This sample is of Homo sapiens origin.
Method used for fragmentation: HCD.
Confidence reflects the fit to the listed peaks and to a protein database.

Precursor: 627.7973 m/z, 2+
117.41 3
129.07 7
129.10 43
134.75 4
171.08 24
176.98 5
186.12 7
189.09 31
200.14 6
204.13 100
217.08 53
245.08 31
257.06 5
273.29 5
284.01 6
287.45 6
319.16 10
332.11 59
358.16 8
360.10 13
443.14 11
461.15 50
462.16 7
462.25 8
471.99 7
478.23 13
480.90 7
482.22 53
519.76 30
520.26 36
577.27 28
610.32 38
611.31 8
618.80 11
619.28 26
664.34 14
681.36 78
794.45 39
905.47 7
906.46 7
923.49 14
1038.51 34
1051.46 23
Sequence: TDDEIAKYDGK (confident, 99%)
Elemental formula: C53H83N13O22; Precursor error: +2.0 ppm; Matched intensity: 90%; Bonds covered: 9 of 10; From protein: Calnexin (CANX, P27824); Position in protein: 93-103; Taxon: Homo sapiens; Measured neutral mass: 1253.580 Da; Order not shown by the fragments: G10-K11
Marked peaks: 204.13 (y2); 319.16 (y3); 482.22 (y4); 610.32 (y5); 681.36 (y6); 794.45 (y7); 923.49 (y8); 462.25 (y8++); 1038.51 (y9); 519.76 (y9++); 577.27 (y10++); 217.08 (b2); 332.11 (b3); 461.15 (b4); 1051.46 (b9); 129.10 (y1-H2O); 186.12 (y2-H2O); 664.34 (y6-NH3); 905.47 (y8-H2O); 906.46 (y8-NH3); 443.14 (b4-H2O); 189.09 (a2); 618.80 (p-H2O++); 619.28 (p-NH3++); 200.14 (internal-AK); 245.08 (internal-DE); 358.16 (internal-DEI); 360.10 (internal-DDE); 478.23 (internal-AKYD); 520.26 (y9++ isotope)